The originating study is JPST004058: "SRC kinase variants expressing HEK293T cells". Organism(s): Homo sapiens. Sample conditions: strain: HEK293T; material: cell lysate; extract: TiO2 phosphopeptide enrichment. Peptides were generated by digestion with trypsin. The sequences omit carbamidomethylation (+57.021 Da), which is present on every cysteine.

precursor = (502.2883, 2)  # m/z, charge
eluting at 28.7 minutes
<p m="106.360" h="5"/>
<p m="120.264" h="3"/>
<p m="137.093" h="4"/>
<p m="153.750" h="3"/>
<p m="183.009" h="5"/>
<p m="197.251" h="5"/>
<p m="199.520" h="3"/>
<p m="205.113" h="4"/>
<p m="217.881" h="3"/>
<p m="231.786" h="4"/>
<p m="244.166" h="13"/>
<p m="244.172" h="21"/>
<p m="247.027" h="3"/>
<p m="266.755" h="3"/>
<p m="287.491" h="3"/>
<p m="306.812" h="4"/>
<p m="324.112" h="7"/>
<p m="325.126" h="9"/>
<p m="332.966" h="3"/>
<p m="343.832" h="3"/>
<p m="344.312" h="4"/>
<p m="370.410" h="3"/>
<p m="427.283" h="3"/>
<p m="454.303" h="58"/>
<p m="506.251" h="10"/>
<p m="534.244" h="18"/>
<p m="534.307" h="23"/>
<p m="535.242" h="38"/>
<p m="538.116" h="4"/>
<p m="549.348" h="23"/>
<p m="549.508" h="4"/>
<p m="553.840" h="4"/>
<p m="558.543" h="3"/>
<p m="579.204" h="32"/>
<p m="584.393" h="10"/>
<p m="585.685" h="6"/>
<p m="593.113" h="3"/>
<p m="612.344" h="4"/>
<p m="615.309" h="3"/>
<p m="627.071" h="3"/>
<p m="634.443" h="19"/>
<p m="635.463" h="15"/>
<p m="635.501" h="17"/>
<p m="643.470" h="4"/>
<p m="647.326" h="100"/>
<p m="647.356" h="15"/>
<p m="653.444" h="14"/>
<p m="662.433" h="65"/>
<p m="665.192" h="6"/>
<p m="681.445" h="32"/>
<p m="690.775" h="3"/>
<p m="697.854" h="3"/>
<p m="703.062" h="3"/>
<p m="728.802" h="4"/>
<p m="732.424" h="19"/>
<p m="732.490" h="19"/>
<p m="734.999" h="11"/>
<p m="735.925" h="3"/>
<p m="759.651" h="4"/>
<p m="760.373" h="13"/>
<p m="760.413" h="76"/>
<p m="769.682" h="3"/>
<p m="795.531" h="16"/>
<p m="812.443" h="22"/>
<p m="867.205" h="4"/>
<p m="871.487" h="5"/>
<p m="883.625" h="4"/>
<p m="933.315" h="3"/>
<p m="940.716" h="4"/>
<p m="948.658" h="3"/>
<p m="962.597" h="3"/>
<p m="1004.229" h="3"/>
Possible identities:
- RS[Phospho]PILLPK	95%
Formula: C43H79N12O13P | Theoretical neutral mass: 1002.5627 Da | Species: Homo sapiens | Order not shown by the fragments: R1-I4, P7-K8
Ion assignments:
| m/z | ion |
|---|---|
| 244.17 | y2 |
| 506.25 | a4 |
| 534.24 | b4 |
| 549.35 | b5-98 |
| 647.33 | b5 |
| 662.43 | b6-98 |
| 760.41 | b6 |